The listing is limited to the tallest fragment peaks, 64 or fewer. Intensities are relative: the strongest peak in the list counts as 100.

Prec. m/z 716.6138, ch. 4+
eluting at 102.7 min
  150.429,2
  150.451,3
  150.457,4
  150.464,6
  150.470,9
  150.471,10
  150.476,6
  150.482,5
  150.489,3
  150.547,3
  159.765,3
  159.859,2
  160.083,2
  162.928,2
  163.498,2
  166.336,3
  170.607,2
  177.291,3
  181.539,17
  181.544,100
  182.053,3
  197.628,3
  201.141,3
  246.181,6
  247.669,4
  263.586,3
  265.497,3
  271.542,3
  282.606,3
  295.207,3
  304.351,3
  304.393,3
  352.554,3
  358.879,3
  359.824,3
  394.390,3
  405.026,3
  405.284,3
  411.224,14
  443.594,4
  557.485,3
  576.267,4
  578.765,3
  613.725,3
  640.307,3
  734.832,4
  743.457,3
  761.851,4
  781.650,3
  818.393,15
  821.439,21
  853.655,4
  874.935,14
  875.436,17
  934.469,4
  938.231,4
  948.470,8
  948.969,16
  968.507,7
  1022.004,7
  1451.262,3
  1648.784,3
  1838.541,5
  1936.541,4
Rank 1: LPEEEHEFFHILNLFFPSIYDVK, probability 60%
Peak labels: 246.181 -> y2 | 411.224 -> y7²⁺ | 576.267 -> PSIYD internal | 818.393 -> b13²⁺ | 821.439 -> y7 | 874.935 -> b14²⁺ | 875.436 -> b14²⁺ isotope | 948.470 -> b15²⁺ | 948.969 -> b15²⁺ isotope | 968.507 -> y8 | 1022.004 -> b16²⁺

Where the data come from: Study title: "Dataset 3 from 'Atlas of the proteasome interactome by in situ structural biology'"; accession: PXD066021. The sample was obtained from Homo sapiens. Proteins were digested with trypsin. Analysis was carried out on Orbitrap Eclipse.